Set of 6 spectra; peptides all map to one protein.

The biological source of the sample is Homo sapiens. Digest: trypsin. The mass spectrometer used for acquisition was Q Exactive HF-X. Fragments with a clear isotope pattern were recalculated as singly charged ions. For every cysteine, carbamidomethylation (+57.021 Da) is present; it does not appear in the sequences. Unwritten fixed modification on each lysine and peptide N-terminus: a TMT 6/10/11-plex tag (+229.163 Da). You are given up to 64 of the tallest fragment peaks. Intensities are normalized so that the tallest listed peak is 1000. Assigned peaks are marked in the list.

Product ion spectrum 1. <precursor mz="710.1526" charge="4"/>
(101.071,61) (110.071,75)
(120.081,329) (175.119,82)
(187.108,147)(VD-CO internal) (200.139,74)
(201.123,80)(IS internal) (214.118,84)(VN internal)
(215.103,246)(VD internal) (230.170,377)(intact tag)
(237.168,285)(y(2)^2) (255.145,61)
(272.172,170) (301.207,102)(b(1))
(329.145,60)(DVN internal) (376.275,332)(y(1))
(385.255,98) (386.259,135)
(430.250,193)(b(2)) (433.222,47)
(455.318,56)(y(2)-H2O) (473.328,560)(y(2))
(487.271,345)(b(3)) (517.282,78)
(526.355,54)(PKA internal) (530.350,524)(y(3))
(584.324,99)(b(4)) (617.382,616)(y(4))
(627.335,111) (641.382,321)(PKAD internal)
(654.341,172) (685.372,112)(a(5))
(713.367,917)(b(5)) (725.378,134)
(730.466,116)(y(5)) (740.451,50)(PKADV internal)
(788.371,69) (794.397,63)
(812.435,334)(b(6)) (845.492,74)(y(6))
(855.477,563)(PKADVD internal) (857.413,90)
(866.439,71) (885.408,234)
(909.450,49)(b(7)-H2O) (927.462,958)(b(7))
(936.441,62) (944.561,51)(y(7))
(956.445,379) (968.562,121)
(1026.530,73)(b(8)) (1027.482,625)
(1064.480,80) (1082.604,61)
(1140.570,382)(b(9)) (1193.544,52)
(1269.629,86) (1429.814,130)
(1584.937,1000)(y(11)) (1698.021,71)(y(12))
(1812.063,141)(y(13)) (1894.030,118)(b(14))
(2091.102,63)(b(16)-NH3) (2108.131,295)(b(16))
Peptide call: AEGPEVDVNLPKADVDISGPK (99%)

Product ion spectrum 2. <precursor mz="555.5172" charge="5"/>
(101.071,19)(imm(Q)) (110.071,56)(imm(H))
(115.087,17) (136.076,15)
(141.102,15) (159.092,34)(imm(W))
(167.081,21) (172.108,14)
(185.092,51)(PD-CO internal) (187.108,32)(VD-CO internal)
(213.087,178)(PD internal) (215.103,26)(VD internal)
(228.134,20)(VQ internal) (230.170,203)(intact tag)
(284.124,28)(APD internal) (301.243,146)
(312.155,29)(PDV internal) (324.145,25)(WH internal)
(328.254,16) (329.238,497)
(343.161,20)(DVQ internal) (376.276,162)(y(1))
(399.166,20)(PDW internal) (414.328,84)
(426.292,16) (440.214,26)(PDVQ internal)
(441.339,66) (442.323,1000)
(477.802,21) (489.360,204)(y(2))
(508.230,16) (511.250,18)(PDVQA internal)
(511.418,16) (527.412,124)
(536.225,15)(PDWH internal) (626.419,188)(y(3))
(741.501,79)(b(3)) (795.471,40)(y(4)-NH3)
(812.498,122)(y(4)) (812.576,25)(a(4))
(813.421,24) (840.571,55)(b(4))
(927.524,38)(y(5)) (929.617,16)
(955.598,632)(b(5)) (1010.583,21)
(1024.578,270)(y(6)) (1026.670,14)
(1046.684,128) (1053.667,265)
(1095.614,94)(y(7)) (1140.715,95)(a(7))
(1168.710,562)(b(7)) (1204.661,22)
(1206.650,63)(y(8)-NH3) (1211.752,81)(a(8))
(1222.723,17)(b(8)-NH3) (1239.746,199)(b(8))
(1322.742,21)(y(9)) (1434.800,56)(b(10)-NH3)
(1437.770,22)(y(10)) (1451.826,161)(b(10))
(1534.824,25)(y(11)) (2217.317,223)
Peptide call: GPKVDVNAPDVQAPDWHLK (99%)

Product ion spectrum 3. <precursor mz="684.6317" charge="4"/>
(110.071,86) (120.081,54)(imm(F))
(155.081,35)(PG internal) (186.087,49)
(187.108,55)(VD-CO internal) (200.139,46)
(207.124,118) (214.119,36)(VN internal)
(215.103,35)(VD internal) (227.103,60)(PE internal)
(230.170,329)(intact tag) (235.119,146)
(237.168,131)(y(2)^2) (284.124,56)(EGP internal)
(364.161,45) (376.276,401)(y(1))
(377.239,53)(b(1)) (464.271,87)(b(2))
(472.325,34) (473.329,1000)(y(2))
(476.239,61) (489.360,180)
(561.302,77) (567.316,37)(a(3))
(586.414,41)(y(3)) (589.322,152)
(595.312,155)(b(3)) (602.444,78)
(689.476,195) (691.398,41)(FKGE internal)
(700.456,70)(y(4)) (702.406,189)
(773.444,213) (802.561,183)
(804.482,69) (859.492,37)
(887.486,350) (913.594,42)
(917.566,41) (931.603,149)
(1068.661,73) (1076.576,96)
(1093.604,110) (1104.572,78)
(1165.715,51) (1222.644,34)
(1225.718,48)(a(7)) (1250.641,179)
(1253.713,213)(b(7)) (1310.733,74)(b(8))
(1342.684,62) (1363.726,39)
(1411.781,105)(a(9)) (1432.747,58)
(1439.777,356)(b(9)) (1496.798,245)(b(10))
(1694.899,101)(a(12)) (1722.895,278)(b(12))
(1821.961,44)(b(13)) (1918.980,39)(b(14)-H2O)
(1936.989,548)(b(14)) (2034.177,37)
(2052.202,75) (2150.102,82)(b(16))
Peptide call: FSMPGFKGEGPEVDVNLPK (99%)

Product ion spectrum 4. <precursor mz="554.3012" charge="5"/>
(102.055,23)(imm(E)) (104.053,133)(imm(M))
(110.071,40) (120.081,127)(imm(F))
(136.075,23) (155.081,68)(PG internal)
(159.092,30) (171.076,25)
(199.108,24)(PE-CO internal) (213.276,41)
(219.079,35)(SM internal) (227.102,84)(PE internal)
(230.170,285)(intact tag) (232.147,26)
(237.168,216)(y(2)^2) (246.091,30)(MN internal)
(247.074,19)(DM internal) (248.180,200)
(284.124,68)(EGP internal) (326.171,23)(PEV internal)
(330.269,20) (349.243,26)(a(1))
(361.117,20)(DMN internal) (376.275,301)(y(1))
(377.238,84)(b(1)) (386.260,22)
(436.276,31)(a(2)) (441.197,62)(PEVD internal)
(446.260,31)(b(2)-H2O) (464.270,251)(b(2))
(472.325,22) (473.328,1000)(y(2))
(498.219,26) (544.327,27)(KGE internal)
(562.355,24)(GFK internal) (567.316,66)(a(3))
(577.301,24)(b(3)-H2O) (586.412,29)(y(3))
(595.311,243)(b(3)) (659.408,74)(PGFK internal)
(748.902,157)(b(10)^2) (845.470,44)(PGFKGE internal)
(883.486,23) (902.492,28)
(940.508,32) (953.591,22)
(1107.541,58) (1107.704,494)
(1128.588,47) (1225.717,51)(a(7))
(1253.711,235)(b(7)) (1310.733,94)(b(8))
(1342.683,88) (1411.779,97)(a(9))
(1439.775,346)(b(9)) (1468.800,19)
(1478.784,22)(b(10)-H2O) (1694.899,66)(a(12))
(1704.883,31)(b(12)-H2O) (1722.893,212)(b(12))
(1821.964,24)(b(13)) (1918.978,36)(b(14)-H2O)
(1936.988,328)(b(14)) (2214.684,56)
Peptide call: FSMPGFKGEGPEVDMNLPK (99%)

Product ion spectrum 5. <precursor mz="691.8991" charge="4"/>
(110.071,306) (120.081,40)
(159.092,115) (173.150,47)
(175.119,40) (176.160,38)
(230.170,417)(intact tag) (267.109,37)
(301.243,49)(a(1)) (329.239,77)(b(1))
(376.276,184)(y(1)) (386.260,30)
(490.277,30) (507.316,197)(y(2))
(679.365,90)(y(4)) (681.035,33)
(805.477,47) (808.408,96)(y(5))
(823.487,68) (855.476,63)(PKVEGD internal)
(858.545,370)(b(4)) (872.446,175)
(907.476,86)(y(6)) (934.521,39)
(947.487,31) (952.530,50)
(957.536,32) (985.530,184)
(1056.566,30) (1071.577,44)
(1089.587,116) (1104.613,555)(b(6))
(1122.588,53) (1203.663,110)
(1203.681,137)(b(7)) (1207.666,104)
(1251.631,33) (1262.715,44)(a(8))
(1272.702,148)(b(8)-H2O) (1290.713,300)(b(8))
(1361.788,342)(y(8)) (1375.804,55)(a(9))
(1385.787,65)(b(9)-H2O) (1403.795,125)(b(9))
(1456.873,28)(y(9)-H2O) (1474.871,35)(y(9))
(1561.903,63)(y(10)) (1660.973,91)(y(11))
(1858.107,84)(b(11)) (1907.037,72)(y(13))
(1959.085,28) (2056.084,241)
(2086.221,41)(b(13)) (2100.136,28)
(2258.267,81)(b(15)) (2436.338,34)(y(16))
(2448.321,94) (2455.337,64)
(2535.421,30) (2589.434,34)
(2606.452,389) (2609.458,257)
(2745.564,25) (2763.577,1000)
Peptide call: VKGDMDVSLPKVEGDMK (99%)

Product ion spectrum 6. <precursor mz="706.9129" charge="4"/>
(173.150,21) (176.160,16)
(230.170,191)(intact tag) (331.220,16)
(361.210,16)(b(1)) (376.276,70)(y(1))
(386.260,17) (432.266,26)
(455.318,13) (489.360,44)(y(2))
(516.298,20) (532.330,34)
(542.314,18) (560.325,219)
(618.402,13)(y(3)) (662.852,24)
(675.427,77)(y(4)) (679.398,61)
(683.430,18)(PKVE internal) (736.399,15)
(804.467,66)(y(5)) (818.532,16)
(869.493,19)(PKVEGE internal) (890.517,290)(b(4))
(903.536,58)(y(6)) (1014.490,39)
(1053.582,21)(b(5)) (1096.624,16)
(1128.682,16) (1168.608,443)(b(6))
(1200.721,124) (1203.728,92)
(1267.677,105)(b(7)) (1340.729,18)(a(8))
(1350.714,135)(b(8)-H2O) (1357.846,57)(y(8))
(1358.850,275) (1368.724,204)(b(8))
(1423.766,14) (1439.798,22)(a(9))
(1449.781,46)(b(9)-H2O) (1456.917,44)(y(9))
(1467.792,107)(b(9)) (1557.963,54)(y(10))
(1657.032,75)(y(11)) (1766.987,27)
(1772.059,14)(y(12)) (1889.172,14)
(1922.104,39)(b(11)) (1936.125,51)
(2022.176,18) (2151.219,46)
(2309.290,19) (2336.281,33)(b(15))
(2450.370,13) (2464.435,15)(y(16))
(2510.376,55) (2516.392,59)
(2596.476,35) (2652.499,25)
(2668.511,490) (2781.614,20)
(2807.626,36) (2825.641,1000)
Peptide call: MKGDYDVTVPKVEGEIK (99%)

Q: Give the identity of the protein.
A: Neuroblast differentiation-associated protein AHNAK (AHNAK, Q09666).